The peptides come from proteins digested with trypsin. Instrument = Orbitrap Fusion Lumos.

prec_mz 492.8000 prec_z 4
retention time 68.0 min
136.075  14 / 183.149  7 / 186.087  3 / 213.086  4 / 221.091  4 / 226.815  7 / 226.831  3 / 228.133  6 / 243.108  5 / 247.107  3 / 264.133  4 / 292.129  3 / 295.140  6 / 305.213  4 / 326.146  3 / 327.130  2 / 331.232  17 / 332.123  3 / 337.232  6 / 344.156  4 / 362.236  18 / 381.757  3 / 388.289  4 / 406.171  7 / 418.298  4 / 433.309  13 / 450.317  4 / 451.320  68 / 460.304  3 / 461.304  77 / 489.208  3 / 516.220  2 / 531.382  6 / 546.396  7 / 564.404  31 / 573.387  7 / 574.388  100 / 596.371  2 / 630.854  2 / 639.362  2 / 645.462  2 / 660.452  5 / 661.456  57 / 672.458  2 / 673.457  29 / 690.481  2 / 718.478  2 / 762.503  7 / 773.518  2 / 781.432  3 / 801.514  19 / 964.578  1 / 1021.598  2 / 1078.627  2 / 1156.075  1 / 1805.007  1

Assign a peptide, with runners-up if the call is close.
[+304.2071]-GVIVQYGGQTPLK[+304.2071]
Est. probability: 99%

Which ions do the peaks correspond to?
136.08 -> Y immonium; 186.09 -> internal GQ; 221.09 -> internal YG; 228.13 -> internal VQ; 243.11 -> internal GGQ; 264.13 -> internal QY-CO; 292.13 -> internal QY; 305.21 -> cleaved tag; 331.23 -> y3^2; 344.16 -> internal GGQT; 362.24 -> b1; 381.76 -> y4^2; 406.17 -> internal QYGG; 433.31 -> a2; 451.32 -> y1; 461.30 -> b2; 546.40 -> a3; 564.40 -> y2; 574.39 -> b3; 639.36 -> y9-H2O^2; 645.46 -> a4; 661.46 -> y3; 673.46 -> b4; 762.50 -> y4; 773.52 -> a5; 801.51 -> b5; 964.58 -> b6; 1021.60 -> b7; 1078.63 -> b8